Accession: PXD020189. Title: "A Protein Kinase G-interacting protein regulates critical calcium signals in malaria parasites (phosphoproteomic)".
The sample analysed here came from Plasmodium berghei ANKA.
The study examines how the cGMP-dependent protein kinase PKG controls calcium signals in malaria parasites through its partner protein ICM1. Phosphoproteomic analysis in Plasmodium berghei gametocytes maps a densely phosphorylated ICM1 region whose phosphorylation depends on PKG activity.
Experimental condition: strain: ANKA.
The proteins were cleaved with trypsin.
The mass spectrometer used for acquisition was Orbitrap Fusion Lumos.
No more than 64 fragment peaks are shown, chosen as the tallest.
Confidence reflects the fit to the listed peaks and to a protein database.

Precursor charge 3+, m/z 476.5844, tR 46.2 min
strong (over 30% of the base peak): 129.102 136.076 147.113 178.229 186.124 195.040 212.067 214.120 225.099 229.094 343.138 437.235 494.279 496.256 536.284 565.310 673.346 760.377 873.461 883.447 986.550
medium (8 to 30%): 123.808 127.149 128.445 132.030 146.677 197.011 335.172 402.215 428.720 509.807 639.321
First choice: NNNVILSHFGANK
Probability correct: 0.99
Close rivals: none found
Modifications: none | Precursor mass error: -0.2 ppm | Share of listed intensity explained: 61% | Backbone bonds with an ion: 8 of 12 | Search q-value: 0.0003 | Taxon: Plasmodium berghei | Neutral mass: 1426.731 Da
Matched peaks:
y1: 147.113
y5: 536.284
y6: 673.346
y7: 760.377
y8: 873.461
y8(2+): 437.235
y9: 986.550
b2: 229.094
b3: 343.138
y1-18: 129.102
y8-17(2+): 428.720
b2-17: 212.067
int(NV-28): 186.124
int(NV): 214.120
int(SH): 225.099